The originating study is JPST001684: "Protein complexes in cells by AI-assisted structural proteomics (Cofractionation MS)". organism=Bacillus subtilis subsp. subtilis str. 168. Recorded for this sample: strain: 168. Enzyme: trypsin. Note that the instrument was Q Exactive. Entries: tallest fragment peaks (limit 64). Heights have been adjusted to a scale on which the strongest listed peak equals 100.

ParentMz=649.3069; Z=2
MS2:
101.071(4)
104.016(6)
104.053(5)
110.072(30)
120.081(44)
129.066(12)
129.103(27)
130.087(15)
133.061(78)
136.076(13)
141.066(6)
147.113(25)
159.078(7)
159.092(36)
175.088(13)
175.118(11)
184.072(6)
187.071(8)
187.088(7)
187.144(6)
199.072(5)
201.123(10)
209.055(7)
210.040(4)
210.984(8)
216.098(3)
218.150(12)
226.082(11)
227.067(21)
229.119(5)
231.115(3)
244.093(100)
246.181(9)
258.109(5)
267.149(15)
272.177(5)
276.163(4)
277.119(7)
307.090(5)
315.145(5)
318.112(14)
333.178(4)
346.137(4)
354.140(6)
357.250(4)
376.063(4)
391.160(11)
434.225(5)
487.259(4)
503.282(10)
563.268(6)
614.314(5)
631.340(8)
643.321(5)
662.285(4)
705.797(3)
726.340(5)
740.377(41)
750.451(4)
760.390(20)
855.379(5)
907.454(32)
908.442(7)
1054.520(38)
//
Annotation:
* 147.11 = y1
* 246.18 = y2
* 503.28 = y4
* 631.34 = y5
* 760.39 = y6
* 907.45 = y7
* 1054.52 = y8
* 244.09 = b2
* 391.16 = b3
* 129.10 = y1-H2O
* 130.09 = y1-NH3
* 614.31 = y5-NH3
* 226.08 = b2-H2O
* 227.07 = b2-NH3
* 216.10 = a2
* 258.11 = internal EQ
* 277.12 = internal FE
* 101.07 = imm Q
* 120.08 = imm F
Putative IDs:
* DQFFEQNE(me)VK - good
Monoisotopic mass: 1296.5986 Da
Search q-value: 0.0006
Source protein: Dihydrolipoyllysine-residue succinyltransferase component of 2-oxoglutarate dehydrogenase complex (odhB, P16263)
Protein's organism: Bacillus subtilis
Precursor neutral mass: 1296.599 Da